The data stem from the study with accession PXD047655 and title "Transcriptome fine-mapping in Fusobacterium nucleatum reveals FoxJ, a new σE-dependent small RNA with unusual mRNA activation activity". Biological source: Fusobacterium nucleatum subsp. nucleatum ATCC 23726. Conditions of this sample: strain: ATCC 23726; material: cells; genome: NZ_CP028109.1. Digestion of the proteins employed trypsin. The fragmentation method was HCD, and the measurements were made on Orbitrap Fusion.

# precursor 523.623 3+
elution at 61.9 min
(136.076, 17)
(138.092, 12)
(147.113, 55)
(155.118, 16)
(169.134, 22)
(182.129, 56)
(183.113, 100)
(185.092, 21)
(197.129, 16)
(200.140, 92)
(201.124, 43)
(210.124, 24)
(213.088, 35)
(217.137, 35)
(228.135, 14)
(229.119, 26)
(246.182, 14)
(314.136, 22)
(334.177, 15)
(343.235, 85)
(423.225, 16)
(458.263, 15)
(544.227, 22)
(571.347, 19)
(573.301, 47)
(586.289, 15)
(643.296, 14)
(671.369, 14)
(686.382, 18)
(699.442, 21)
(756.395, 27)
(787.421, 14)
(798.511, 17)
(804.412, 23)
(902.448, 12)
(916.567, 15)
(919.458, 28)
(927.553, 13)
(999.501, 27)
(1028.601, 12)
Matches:
#1 QVPDTTEVKIDPVK 0.99
PTMs: none | Formula: C69H117N17O24 | Explained intensity: 41% | Backbone bonds with an ion: 10 of 13 | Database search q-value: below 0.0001 | Protein's organism: Fusobacterium nucleatum
Matched peaks:
ion	m/z
y1	147.113
a2	200.140
b2-H2O	210.124
b2	228.135
y2	246.182
internal PDT	314.136
y3	343.235
y4	458.263
internal PDTTE	544.227
y5	571.347
internal PDTTEV	643.296
y12 2+	671.369
y6	699.442
y7	798.511
y8	927.553
y9	1028.601
Apparently also in the isolation window: KYGIYFEK, 2+, precursor 524.28. Ions: y3 423.225, y4 586.289, y6 756.395, y7 919.458